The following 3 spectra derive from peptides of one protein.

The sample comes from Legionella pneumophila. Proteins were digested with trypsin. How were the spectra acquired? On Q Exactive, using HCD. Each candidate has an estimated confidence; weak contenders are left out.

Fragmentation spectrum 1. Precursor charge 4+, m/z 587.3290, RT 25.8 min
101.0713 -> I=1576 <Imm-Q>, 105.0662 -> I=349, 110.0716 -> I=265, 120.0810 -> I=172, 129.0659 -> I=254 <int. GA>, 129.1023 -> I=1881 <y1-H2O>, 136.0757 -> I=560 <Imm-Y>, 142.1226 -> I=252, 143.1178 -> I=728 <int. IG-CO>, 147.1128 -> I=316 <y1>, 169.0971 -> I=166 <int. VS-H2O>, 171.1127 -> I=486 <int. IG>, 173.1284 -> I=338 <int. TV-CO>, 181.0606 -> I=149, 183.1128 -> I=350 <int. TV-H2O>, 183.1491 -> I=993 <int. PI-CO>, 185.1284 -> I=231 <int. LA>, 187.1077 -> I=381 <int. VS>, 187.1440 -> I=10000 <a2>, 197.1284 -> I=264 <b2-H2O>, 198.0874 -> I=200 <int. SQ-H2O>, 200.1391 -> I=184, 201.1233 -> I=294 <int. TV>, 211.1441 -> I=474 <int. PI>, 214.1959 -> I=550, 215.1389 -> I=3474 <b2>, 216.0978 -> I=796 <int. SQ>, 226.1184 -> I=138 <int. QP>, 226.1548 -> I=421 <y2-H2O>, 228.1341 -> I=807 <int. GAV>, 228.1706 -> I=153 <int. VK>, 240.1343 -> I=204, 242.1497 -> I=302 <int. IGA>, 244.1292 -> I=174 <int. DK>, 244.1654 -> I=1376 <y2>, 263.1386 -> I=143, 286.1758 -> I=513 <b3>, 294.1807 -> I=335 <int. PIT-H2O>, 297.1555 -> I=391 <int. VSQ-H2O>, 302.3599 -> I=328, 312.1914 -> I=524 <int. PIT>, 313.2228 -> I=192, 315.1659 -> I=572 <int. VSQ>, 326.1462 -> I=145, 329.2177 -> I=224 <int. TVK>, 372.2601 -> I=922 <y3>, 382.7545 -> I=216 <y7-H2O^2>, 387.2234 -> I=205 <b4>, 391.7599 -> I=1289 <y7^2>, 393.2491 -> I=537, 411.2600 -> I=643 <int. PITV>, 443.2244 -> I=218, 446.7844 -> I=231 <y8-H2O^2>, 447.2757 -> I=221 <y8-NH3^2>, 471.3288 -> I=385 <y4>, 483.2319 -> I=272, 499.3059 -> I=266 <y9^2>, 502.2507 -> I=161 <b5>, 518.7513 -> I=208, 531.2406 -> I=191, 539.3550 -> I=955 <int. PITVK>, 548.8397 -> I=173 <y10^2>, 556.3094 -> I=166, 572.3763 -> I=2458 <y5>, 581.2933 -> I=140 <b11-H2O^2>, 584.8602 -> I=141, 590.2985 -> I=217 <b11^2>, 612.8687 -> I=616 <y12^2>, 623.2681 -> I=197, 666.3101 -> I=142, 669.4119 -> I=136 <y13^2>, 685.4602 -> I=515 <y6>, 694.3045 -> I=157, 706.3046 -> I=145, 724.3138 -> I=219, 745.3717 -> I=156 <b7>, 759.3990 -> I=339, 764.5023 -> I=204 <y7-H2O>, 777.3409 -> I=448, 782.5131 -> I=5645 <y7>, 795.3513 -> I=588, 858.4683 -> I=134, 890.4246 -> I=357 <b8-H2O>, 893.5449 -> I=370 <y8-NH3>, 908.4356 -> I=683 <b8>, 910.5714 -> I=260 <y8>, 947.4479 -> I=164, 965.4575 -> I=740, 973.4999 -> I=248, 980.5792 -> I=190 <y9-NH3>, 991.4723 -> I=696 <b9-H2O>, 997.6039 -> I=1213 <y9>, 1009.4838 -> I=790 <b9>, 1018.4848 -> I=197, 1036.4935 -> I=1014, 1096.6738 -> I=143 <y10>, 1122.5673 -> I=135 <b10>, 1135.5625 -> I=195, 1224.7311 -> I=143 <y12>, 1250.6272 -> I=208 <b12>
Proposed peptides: {"TLATDKDYTIGAVSQPITVKPK": 0.99}

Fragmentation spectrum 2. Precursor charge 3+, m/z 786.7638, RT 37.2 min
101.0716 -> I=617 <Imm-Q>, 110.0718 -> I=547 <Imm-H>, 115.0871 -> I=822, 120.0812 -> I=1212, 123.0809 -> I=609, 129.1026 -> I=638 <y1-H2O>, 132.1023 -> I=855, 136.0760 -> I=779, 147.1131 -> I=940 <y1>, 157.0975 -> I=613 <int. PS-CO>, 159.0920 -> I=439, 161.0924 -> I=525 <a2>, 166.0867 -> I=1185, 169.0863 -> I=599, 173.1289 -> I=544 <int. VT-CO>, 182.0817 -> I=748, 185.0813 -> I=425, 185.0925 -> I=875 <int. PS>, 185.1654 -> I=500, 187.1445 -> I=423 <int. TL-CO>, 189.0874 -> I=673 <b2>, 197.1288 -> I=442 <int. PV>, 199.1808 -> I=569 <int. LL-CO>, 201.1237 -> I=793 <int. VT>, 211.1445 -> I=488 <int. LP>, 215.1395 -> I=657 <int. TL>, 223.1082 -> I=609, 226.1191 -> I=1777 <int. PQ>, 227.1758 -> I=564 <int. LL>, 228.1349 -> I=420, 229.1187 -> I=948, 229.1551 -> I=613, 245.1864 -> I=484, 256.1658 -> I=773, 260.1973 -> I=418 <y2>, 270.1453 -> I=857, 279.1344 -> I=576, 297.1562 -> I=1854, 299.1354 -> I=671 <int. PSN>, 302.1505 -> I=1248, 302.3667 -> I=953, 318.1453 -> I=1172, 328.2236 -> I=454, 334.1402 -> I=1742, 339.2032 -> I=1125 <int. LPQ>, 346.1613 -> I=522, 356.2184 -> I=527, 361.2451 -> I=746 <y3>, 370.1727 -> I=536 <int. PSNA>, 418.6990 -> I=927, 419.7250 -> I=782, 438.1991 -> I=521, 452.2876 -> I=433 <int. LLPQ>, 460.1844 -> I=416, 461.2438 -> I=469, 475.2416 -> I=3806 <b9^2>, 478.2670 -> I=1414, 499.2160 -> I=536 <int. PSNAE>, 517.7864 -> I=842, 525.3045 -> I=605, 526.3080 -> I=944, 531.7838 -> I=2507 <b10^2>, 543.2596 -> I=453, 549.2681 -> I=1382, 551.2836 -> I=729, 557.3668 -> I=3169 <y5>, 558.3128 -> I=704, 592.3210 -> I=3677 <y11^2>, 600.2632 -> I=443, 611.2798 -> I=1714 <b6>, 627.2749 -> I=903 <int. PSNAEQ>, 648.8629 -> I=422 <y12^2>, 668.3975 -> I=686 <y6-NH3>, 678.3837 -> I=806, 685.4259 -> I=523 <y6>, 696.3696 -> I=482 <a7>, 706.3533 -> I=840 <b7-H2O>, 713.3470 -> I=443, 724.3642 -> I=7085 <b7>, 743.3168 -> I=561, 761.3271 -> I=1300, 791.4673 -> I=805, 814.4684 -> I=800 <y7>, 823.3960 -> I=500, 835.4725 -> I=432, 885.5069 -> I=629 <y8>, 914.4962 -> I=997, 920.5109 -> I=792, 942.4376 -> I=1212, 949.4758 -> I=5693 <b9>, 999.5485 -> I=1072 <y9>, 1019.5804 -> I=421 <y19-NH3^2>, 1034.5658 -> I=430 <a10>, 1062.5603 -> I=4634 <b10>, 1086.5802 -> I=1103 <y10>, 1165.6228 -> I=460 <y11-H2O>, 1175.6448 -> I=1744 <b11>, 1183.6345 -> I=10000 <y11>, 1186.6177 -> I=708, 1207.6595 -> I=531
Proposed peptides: {"TSDGHLLPQIIPSNAEQPVTLK": 0.99}

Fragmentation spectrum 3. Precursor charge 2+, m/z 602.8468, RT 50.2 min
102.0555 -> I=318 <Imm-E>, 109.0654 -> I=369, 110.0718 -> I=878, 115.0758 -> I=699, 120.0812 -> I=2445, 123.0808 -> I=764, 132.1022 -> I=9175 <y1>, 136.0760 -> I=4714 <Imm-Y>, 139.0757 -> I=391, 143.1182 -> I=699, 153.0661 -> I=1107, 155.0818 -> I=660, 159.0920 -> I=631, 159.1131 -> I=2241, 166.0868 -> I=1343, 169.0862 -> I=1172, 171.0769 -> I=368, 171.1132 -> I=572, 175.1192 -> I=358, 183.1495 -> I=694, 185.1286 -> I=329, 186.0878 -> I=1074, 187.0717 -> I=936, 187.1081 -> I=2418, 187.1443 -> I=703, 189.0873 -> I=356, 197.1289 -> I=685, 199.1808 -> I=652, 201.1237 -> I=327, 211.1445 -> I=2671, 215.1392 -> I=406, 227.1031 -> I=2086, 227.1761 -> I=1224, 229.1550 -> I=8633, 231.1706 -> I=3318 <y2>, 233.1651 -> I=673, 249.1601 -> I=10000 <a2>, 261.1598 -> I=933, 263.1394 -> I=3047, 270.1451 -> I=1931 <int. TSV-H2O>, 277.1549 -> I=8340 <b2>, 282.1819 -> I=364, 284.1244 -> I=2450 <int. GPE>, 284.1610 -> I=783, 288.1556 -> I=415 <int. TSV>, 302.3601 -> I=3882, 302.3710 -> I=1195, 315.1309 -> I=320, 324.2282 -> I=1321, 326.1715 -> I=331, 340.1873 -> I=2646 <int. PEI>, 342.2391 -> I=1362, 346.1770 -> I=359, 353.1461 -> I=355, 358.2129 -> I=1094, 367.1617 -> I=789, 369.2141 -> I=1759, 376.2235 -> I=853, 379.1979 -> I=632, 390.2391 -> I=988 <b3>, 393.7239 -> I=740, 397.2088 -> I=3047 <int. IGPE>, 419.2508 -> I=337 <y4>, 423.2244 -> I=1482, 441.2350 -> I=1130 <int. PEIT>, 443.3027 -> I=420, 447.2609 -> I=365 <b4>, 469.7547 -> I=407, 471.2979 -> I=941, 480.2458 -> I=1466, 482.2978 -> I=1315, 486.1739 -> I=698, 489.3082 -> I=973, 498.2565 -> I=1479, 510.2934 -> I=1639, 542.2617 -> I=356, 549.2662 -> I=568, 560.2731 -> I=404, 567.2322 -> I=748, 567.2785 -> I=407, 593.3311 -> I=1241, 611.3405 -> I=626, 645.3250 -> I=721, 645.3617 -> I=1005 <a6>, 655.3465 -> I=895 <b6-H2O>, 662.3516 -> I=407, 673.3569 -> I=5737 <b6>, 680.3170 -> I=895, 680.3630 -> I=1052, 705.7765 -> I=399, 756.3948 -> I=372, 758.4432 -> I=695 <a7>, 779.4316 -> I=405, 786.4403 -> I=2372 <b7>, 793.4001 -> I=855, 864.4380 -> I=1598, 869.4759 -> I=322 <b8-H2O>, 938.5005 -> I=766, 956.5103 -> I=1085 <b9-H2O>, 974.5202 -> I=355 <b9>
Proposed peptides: {"LYIGPEITSVL": 0.99}

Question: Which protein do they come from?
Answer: Membrane protein insertase YidC (yidC, Q5ZR81).

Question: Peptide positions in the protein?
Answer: TSDGHLLPQIIPSNAEQPVTLK (42-63), TLATDKDYTIGAVSQPITVKPK (285-306), LYIGPEITSVL (315-325).

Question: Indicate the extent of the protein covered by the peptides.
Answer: Of the 556 residues in the protein, the peptides cover 55, or 10%.